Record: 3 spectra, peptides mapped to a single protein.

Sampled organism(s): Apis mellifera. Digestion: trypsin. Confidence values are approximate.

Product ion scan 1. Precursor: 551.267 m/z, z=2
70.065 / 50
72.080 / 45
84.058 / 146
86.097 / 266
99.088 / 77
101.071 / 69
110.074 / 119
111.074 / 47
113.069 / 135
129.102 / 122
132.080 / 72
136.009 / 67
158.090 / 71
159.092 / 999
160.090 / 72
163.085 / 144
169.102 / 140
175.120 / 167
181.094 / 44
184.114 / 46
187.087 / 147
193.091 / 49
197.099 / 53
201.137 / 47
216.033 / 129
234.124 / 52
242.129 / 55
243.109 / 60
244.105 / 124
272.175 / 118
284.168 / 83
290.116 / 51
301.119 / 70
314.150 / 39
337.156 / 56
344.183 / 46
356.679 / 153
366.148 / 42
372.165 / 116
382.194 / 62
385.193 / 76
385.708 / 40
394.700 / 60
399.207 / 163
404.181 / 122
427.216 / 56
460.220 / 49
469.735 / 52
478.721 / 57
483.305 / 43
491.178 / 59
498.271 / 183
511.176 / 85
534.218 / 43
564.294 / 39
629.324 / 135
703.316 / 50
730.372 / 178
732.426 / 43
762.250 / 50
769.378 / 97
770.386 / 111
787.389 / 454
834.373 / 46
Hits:
1. AGWGTMVSHR (almost certain)
Peak assignments:
* 72.08 = imm(V)
* 101.07 = a2+
* 110.07 = imm(H)
* 158.09 = y1-NH3+
* 159.09 = imm(W)
* 175.12 = y1+
* 244.11 = internal GW
* 290.12 = internal GTM
* 356.68 = y6-H2O++
* 372.17 = b4+
* 382.19 = y3-NH3+
* 385.19 = y7-H2O++
* 399.21 = y3+
* 478.72 = y8-NH3++
* 498.27 = y4+
* 629.32 = y5+
* 703.32 = b7+
* 730.37 = y6+
* 769.38 = y7-H2O+
* 770.39 = y7-NH3+
* 787.39 = y7+

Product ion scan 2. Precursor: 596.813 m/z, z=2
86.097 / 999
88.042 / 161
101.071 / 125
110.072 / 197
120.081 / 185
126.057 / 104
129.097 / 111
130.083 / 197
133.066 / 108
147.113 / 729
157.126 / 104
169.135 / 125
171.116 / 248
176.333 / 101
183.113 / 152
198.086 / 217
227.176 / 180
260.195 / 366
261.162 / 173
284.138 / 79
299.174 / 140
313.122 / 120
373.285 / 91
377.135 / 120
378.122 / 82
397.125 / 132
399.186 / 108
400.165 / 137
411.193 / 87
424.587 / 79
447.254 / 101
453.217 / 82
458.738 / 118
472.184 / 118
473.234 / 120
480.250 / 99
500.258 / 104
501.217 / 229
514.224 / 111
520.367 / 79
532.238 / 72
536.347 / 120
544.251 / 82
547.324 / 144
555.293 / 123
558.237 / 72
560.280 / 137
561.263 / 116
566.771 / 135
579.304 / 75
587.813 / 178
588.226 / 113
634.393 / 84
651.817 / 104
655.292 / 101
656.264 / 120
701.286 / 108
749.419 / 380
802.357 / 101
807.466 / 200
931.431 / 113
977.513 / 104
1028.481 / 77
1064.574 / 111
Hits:
1. QSDIDNFLLK (almost certain)
Peak assignments:
* 86.10 = imm(L/I)
* 88.04 = imm(D)
* 101.07 = a1+
* 120.08 = imm(F)
* 130.08 = y1-NH3+
* 147.11 = y1+
* 198.09 = b2-H2O+
* 227.18 = internal LL
* 260.20 = y2+
* 261.16 = internal FL
* 313.12 = b3-H2O+
* 373.29 = y3+
* 480.25 = y8-H2O++
* 520.37 = y4+
* 587.81 = precursor-H2O++
* 634.39 = y5+
* 655.29 = b6-H2O+
* 656.26 = b6-NH3+
* 749.42 = y6+
* 802.36 = b7-H2O+
* 977.51 = y8+
* 1028.48 = b9-H2O+
* 1064.57 = y9+

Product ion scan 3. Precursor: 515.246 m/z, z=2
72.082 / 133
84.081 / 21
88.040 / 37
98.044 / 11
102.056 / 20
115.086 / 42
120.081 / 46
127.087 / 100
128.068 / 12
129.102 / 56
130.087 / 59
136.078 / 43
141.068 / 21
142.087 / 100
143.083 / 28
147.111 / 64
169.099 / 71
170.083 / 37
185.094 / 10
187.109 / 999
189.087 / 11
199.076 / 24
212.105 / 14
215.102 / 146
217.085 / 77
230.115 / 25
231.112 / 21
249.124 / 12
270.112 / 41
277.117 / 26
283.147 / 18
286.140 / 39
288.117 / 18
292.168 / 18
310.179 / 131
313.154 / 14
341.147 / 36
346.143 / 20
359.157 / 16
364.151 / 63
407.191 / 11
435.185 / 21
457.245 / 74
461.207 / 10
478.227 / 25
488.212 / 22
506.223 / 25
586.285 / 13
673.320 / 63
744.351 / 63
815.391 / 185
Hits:
1. DVAASEFYK (almost certain)
Peak assignments:
* 72.08 = imm(V)
* 84.08 = imm(K-NH3)
* 88.04 = a1+
* 102.06 = imm(E)
* 115.09 = internal AA-CO
* 120.08 = imm(F)
* 129.10 = y1-H2O+
* 130.09 = y1-NH3+
* 136.08 = imm(Y)
* 143.08 = internal AA
* 147.11 = y1+
* 187.11 = a2+
* 189.09 = internal SE-CO
* 212.11 = internal AAS-H2O
* 215.10 = b2+
* 217.09 = internal SE
* 230.12 = internal AAS
* 249.12 = internal EF-CO
* 270.11 = internal ASE-H2O
* 277.12 = internal EF
* 286.14 = b3+
* 288.12 = internal ASE
* 292.17 = y2-H2O+
* 310.18 = y2+
* 346.14 = internal SEF-H2O
* 359.16 = internal AASE
* 364.15 = internal SEF
* 435.19 = internal ASEF
* 457.25 = y3+
* 586.29 = y4+
* 673.32 = y5+
* 744.35 = y6+
* 815.39 = y7+

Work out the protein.
Enolase (LOC552678, A0A7M7SRI2).

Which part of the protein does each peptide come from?
QSDIDNFLLK (88-97), DVAASEFYK (246-254), AGWGTMVSHR (365-374).

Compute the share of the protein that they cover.
Residue count: 29 covered of 435 total (7%).